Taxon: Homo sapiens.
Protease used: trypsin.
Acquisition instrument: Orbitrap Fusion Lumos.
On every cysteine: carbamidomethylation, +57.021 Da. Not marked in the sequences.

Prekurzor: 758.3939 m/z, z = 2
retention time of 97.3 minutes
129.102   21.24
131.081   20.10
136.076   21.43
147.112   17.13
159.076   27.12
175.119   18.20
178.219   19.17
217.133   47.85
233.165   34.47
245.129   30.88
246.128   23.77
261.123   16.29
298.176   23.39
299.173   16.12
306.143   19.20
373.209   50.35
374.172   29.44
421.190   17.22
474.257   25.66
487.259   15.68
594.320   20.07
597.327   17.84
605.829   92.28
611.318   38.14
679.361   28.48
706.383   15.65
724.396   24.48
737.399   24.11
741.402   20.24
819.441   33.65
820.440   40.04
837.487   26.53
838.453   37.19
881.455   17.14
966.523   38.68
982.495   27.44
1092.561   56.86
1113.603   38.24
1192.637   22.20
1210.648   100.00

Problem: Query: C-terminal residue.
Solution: Lysine, K.

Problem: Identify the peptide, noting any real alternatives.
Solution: SAFPFELLHTPEK, 99%

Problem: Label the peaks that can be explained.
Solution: 129.102 y1-H2O; 131.081 a2; 147.112 y1; 159.076 b2; 217.133 int. FP-CO; 245.129 int. FP; 306.143 b3; 373.209 y3; 374.172 int. PFE; 474.257 y4; 487.259 int. PFEL; 605.829 y10²⁺; 611.318 y5; 679.361 y11²⁺; 706.383 y6-H2O; 724.396 y6; 737.399 int. PFELLH; 837.487 y7; 966.523 y8; 1113.603 y9; 1192.637 y10-H2O; 1210.648 y10